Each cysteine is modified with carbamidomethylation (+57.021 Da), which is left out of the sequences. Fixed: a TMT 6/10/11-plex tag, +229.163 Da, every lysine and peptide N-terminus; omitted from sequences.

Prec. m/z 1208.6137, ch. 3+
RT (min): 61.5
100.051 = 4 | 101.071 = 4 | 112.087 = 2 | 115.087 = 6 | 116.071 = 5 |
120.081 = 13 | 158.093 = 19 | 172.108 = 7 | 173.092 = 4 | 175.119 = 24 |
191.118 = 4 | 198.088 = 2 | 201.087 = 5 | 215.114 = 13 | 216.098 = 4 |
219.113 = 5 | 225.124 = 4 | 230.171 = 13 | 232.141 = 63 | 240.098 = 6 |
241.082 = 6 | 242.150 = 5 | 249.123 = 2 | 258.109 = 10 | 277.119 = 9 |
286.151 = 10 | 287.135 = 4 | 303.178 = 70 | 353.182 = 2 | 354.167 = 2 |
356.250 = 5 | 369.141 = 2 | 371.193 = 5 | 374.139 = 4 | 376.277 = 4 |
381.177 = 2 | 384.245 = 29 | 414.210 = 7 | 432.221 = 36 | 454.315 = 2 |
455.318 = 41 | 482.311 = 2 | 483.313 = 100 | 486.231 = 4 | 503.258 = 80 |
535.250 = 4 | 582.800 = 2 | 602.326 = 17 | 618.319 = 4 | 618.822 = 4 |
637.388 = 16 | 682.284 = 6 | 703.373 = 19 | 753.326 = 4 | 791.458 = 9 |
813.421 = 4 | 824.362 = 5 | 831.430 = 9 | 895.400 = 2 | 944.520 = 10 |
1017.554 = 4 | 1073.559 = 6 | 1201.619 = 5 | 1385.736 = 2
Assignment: PGVPGPGPEM(ox)AAAFEEQLSQALQELQTVAEAGR, 99%
Formula: C154[13C]4H252N41[15N]O53S | Cleavages seen: 17 of 32 | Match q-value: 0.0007 | From protein: Smoothelin (Smtn, A0AAQ4VMU7) | Species: Mus musculus | Order not fixed by the main ion series: P1-G2, P4-G5, P6-G7, P8-E9, M10-Q20, A21-L22
Annotated peaks:
- 175.12: y1
- 232.14: y2
- 303.18: y3
- 432.22: y4
- 503.26: y5
- 602.33: y6
- 703.37: y7
- 831.43: y8
- 944.52: y9
- 1073.56: y10
- 1201.62: y11
- 1385.74: y13
- 384.25: b2
- 483.31: b3
- 637.39: b5
- 791.46: b7
- 1017.55: b9
- 158.09: y1-17
- 215.11: y2-17
- 286.15: y3-17
- 414.21: y4-18
- 486.23: y5-17
- 813.42: y8-18
- 356.25: a2
- 455.32: a3
- 173.09: internal AE-28
- 191.12: internal AF-28
- 198.09: internal SQ-18
- 201.09: internal AE
- 216.10: internal SQ
- 219.11: internal AF
- 240.10: internal EQ-18
- 242.15: internal QL
- 249.12: internal FE-28
- 258.11: internal EQ
- 277.12: internal FE
- 287.14: internal SQA
- 353.18: internal EQL-18
- 371.19: internal EQL
- 374.14: internal PEM(ox)
- 381.18: internal PGPE
- 535.25: internal PGPGPE
- 101.07: imm Q
- 112.09: imm R-17
- 120.08: imm F
- 230.17: whole tag

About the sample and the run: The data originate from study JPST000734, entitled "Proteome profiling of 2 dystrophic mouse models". In terms of species, the sample is from Mus musculus. Conditions of this sample: strain: C57BL/6 background; material: tibialis anterior muscle; health: mixed: healthy and Duchenne muscular dystrophy models; multiplexed genotypes: wild type, mdx, mdx52 (3 mice each); fraction: IEF fraction 17. The proteins had been digested by trypsin. Acquisition: HCD on Q Exactive.